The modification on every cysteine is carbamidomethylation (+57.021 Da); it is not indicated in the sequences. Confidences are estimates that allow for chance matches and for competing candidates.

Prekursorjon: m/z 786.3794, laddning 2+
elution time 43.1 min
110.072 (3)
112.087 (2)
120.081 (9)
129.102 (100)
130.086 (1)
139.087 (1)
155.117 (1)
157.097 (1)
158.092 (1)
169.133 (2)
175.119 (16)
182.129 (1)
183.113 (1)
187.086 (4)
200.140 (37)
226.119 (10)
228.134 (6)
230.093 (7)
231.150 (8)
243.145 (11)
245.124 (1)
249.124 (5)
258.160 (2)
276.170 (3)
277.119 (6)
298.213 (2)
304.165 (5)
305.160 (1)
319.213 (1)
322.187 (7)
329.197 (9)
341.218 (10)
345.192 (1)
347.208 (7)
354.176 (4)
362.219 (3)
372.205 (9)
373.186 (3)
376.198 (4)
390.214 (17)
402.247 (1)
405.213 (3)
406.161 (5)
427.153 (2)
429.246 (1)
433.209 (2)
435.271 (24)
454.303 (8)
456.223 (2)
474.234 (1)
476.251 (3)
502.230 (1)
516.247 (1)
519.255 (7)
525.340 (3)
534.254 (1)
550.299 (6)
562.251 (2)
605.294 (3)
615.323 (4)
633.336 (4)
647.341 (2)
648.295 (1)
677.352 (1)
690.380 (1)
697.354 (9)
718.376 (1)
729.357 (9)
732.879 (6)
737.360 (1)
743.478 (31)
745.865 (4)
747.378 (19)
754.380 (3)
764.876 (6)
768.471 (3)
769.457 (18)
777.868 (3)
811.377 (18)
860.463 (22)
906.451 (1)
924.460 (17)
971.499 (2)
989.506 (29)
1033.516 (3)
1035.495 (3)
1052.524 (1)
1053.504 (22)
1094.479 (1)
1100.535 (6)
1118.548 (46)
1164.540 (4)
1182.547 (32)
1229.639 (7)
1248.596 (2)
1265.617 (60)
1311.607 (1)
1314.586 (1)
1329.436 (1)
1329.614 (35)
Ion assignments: 175.119 [y1 +R] | 322.187 [y2 +F] | 435.271 [y3 +L] | 550.299 [y4 +D] | 811.377 [y6 +NM(+15.99)] | 924.460 [y7 +L] | 1053.504 [y8 +E] | 1182.547 [y9 +E] | 1329.614 [y10 +F] | 729.357 [y11++ +K] | 243.145 [b2 +(+43.01)-AK] | 390.214 [b3 +F] | 519.255 [b4 +E] | 648.295 [b5 +E] | 158.092 [y1-NH3] | 305.160 [y2-NH3] | 633.336 [y5-CH4SO] | 747.378 [y6-CH4SO] | 860.463 [y7-CH4SO] | 906.451 [y7-H2O] | 989.506 [y8-CH4SO] | 1035.495 [y8-H2O] | 1118.548 [y9-CH4SO] | 1164.540 [y9-H2O] | 1265.617 [y10-CH4SO] | 1311.607 [y10-H2O] | 697.354 [y11-CH4SO++] | 226.119 [b2-NH3] | 372.205 [b3-H2O] | 373.186 [b3-NH3] | 502.230 [b4-NH3] | 362.219 [a3] | 754.380 [precursor-CH4SO++] | 777.868 [precursor-NH3++] | 405.213 [internal KFE] | 406.161 [internal FEE] | 534.254 [internal KFEE] | 112.087 [imm. R-NH3] | 120.081 [imm. F]
Likeliest peptide: (+43.01)-AKFEELNM(+15.99)DLFR
P(correct): 0.85
Modified residues: carbamylation on the N-terminus and oxidation on M8; Formula: C69H106N18O22S; Precursor error: -0.5 ppm; Intensity explained: 56%; Backbone bonds with an ion: 10 of 11; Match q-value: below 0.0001; Precursor neutral mass: 1570.744 Da

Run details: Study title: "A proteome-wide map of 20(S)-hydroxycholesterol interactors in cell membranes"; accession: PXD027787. Material from Mus musculus was analysed. Recorded for this sample: strain: NIH3T3; material: cell lysate; extract: biotinylated 20(S)-hydroxycholesterol probe pulldown. enzyme=trypsin. Precursors were fragmented using HCD.